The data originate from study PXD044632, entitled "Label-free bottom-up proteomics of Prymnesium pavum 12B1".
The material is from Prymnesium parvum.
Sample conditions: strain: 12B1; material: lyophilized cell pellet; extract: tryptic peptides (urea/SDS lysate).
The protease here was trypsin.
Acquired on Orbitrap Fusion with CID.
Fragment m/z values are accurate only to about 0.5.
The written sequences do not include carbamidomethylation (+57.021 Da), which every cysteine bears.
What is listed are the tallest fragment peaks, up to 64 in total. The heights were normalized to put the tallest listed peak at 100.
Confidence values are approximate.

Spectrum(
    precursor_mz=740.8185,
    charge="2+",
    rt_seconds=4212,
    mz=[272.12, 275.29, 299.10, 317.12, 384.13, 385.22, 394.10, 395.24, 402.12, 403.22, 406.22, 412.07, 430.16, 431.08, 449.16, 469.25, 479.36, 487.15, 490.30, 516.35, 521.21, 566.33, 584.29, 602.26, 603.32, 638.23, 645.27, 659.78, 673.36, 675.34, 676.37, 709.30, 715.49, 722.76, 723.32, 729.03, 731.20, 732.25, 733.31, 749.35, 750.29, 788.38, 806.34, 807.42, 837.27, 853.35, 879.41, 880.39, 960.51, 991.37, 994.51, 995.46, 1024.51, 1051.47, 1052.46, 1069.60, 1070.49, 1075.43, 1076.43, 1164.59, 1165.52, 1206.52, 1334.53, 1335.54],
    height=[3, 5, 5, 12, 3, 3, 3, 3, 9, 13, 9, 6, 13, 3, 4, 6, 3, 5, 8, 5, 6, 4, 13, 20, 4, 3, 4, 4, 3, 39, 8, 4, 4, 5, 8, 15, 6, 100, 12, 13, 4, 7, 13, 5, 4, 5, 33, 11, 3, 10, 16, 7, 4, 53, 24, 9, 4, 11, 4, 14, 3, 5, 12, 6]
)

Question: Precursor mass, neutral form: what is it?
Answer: The m/z less the proton mass (1.00728), all multiplied by 2, is 1479.622 Da.

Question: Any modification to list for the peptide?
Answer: No.

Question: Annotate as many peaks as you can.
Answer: {"275.29": "y2", "406.22": "y3", "521.21": "y4", "675.34": "y6", "879.41": "y8", "994.51": "y9", "1051.47": "y10", "1164.59": "y11", "317.12": "b4", "430.16": "b5", "487.15": "b6", "602.26": "b7", "749.35": "b8", "806.34": "b9", "960.51": "b11", "1075.43": "b12", "1206.52": "b13", "1334.53": "b14", "299.10": "b4-H2O", "469.25": "b6-H2O", "584.29": "b7-H2O", "788.38": "b9-H2O", "402.12": "a5", "431.08": "b5 13C", "603.32": "b7 13C", "676.37": "y6 13C", "750.29": "b8 13C", "807.42": "b9 13C", "880.39": "y8 13C", "995.46": "y9 13C", "1052.46": "y10 13C", "1076.43": "b12 13C", "1165.52": "y11 13C", "1335.54": "b14 13C"}

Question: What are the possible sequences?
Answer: SGGDLGDFGPGDMQK
Match probability: 99%

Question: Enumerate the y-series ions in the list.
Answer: y2, y3, y4, y6, y8, y9, y10 and y11.

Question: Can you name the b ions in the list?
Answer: b4, b5, b6, b7, b8, b9, b11, b12, b13 and b14.

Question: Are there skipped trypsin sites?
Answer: No missed cleavages.

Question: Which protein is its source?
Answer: Peptidyl-prolyl cis-trans isomerase (AB1Y20_013902, A0AB34IHT3), residues 71 to 85.